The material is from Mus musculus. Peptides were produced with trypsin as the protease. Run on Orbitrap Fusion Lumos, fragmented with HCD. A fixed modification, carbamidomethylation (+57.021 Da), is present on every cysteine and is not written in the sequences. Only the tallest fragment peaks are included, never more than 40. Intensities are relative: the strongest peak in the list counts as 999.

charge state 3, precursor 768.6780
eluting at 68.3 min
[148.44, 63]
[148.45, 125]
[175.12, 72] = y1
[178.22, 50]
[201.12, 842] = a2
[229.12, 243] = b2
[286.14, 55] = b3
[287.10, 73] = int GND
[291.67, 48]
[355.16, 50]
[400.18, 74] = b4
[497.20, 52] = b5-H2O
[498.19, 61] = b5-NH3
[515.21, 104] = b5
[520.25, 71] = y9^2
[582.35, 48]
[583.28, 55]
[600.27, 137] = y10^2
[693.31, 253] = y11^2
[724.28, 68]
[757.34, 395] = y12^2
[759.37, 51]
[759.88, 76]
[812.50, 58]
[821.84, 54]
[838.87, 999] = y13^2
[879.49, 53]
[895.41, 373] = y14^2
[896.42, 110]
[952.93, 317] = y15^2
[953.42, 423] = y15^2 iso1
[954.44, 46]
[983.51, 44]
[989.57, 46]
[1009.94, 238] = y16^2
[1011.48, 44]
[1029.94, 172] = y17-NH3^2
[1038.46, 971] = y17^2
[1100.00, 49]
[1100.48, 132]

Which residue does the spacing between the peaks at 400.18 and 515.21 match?
Gap 115.03: aspartate (D), residue mass 115.03.

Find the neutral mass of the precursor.
Multiplying (m/z − 1.00728) by 3 gives a neutral mass of 2303.012 Da.

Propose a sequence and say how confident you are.
DLGNDIYQWCGSSSNRFER (0.99)

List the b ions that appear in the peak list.
b2, b3, b4 and b5.

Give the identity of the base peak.
m/z 838.87 is y13^2: the last 13 residues (YQWCGSSSNRFER), charge 2+.

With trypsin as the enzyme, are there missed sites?
1; cleavage was missed after R16.

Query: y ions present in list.
y1, y9, y10, y11, y12, y13, y14, y15, y16 and y17.